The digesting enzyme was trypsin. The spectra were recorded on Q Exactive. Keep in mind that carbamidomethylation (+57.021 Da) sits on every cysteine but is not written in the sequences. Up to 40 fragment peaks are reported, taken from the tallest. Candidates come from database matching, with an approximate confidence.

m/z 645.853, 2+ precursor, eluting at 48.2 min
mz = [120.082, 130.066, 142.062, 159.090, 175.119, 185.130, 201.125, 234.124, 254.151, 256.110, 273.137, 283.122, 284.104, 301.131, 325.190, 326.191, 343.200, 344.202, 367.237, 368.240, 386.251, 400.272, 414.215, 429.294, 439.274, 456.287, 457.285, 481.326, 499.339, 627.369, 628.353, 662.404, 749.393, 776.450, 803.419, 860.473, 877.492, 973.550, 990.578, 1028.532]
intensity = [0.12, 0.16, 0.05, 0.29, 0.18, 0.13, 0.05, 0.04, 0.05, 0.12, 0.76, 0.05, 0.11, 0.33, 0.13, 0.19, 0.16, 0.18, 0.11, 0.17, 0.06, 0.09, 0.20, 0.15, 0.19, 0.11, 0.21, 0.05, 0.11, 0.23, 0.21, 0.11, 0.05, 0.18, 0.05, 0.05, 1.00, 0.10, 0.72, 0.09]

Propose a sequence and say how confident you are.
NWITNYVRPK 0.99

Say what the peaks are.
877.492 [y7], 273.137 [a2], 990.578 [y8], 301.131 [b2], 159.090 [immonium W], 414.215 [b3], 776.450 [y6], 284.104 [b2-NH3], 499.339 [y4], 662.404 [y5], 973.550 [y8-NH3], 400.272 [y3], 860.473 [y7-NH3], 283.122 [b2-H2O], 481.326 [y4-H2O]

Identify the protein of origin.
Acetyl-coenzyme A carboxylase carboxyl transferase subunit beta (accD, Q57AF3), residues 2 to 11.

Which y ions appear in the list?
y3, y4, y5, y6, y7 and y8.

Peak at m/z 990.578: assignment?
The signal at m/z 990.578 is annotated y8: the last 8 residues (ITNYVRPK), charge 1+.